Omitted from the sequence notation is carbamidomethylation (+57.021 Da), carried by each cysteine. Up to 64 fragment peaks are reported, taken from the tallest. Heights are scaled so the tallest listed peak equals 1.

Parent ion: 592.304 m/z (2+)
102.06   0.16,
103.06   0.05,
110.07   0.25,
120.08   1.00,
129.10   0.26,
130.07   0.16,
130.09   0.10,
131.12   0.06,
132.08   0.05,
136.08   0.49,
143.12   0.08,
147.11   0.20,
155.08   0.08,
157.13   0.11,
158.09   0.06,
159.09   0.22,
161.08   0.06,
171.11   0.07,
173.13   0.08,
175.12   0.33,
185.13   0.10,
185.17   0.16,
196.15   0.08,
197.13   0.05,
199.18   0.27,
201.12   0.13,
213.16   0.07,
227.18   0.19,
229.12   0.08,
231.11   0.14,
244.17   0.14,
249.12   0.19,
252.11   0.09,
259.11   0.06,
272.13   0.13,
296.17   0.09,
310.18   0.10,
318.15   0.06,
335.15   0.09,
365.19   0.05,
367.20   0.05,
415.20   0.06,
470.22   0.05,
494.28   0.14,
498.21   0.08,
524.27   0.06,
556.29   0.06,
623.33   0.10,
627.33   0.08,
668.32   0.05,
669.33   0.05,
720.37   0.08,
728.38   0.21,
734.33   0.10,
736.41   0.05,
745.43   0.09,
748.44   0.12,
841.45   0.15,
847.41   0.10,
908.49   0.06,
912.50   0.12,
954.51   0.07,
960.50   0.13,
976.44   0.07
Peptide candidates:
#1 EFNGLVDVYK	90%
Mods: none | Monoisotopic mass: 1182.5921 Da | Bond coverage: 4 of 9 | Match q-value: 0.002 | Protein match: ADP/ATP translocase (PET9, Q5A516) | Neutral mass: 1182.593 Da
Explained peaks:
  102.06 a1
  120.08 F immonium
  129.10 y1-H2O
  130.09 y1-NH3
  136.08 Y immonium
  147.11 y1
  249.12 a2
  259.11 b2-H2O
  310.18 y2
  524.27 y4
  623.33 y5

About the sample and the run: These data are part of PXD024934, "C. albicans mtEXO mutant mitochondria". Sample organism: Candida albicans. Recorded for this sample: material: isolated mitochondria; extract: FASP trypsin digest. The enzyme used for digestion was trypsin. The spectra come from LTQ Orbitrap Elite, and fragmentation was by HCD.